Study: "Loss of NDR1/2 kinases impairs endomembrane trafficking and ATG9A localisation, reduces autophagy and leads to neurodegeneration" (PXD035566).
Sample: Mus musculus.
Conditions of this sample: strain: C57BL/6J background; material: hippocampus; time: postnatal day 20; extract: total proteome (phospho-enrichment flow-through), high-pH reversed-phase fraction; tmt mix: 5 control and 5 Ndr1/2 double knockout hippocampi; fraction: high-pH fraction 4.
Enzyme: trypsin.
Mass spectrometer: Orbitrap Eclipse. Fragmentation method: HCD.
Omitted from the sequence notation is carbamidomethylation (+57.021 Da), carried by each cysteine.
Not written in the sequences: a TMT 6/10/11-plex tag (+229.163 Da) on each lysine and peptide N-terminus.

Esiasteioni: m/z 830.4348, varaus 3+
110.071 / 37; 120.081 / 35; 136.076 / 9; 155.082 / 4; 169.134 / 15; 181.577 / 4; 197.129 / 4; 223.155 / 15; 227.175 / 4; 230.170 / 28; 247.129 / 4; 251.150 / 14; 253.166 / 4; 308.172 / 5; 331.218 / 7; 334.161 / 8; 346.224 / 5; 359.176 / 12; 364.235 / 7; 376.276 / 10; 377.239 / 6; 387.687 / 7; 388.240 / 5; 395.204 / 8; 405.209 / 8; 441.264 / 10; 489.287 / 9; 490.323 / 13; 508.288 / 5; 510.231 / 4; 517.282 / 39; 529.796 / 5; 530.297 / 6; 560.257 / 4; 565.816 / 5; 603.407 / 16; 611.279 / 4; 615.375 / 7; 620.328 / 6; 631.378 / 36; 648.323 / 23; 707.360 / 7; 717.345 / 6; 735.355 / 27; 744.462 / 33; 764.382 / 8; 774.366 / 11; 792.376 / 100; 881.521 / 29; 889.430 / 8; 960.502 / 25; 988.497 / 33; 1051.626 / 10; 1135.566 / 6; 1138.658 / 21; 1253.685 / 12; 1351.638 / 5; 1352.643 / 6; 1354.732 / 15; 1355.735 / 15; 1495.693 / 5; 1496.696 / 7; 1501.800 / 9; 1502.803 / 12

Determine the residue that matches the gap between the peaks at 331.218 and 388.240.
That is a gap of 57.022, so it matches glycine (G) (residue mass 57.021).

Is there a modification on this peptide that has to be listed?
No, none.

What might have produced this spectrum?
TGEMSGPVFTDSGIHIILRTE
Estimated probability: 99%

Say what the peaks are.
- 110.071: H immonium
- 120.081: F immonium
- 155.082: GP internal
- 169.134: PV-CO internal
- 197.129: PV internal
- 223.155: IH-CO internal
- 227.175: II internal
- 230.170: cleaved tag
- 251.150: IH internal
- 308.172: GIH internal
- 331.218: b1+
- 364.235: IHI internal
- 388.240: b2+
- 395.204: SGIH internal
- 405.209: y3+
- 441.264: y7++
- 489.287: a3+
- 517.282: b3+
- 620.328: a4+
- 631.378: y5+
- 648.323: b4+
- 707.360: a5+
- 717.345: b5-H2O+
- 735.355: b5+
- 744.462: y6+
- 764.382: a6+
- 774.366: b6-H2O+
- 792.376: b6+
- 881.521: y7+
- 889.430: b7+
- 960.502: a8+
- 988.497: b8+
- 1051.626: y9+
- 1135.566: b9+
- 1138.658: y10+
- 1253.685: y11+
- 1351.638: b11+
- 1352.643: b11+ M+1
- 1354.732: y12+
- 1355.735: y12+ M+1
- 1495.693: b13+
- 1496.696: b13+ M+1
- 1501.800: y13+
- 1502.803: y13+ M+1